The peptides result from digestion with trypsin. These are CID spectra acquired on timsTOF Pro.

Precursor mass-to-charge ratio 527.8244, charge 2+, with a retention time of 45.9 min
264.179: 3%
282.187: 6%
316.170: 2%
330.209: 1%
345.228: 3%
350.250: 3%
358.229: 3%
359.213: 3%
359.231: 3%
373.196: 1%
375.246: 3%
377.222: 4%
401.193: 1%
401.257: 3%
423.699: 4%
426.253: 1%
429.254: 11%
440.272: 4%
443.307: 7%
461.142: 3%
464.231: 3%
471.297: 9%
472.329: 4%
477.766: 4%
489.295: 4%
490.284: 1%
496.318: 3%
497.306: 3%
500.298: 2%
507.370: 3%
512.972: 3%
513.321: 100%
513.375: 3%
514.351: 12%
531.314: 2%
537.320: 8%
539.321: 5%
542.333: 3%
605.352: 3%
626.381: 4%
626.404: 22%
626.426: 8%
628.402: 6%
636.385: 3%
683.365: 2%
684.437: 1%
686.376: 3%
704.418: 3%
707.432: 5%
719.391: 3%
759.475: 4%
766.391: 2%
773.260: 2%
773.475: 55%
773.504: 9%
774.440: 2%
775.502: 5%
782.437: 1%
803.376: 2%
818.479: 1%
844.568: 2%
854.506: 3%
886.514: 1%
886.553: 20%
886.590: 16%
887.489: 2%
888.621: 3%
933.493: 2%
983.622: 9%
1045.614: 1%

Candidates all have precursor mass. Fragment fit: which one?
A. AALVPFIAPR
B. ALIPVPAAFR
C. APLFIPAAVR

C, sequence APLFIPAAVR. Number of matched b and y ions: 1 for A, 1 for B and 8 for C.

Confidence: very strong, 99%
Annotated peaks: {"b3": 282.187, "y3": 345.228, "a4": 401.257, "b4": 429.254, "y5": 513.321, "b5": 542.333, "y6": 626.404, "y7": 773.475, "y8": 886.553, "y9": 983.622}